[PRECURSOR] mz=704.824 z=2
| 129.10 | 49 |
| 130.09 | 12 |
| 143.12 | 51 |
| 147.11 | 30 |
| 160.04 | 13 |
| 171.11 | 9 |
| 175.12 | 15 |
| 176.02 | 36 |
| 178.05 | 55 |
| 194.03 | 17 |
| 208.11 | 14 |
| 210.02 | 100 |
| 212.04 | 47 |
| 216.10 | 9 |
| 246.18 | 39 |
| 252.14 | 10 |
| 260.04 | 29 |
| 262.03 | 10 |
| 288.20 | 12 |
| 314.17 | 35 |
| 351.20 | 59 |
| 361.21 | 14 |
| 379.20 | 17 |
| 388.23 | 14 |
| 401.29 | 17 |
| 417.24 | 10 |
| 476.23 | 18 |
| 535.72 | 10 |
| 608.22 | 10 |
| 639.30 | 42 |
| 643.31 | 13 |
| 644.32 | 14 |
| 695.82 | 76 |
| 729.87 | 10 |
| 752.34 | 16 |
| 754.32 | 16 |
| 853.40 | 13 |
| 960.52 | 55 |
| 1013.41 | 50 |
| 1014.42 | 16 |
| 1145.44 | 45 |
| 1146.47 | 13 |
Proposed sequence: QPAVC[Carbamidomethyl]VDYN[Deamidated]DVK
Confidence in the match: 0.99
Monoisotopic mass: 1407.6340 Da; Backbone bonds with an ion: 7 of 11; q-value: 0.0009; Protein's organism: Pseudomonas aeruginosa; Order not fixed by the main ion series: Q1-C5
Peak assignments: 147.11 (y1), 246.18 (y2), 361.21 (y3), 476.23 (y4), 639.30 (y5), 754.32 (y6), 853.40 (y7), 129.10 (y1-H2O), 130.09 (y1-NH3), 208.11 (b2-H2O), 379.20 (b4-NH3), 752.34 (b7-H2O), 1145.44 (b10-H2O), 695.82 (prec-H2O++)

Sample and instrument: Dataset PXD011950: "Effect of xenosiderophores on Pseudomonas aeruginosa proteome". The sample analysed here came from Pseudomonas aeruginosa PAO1. Recorded for this sample: strain: PAO1; material: cell lysate; medium: iron-starvation medium. Protein cleavage by trypsin. The instrument was Q Exactive.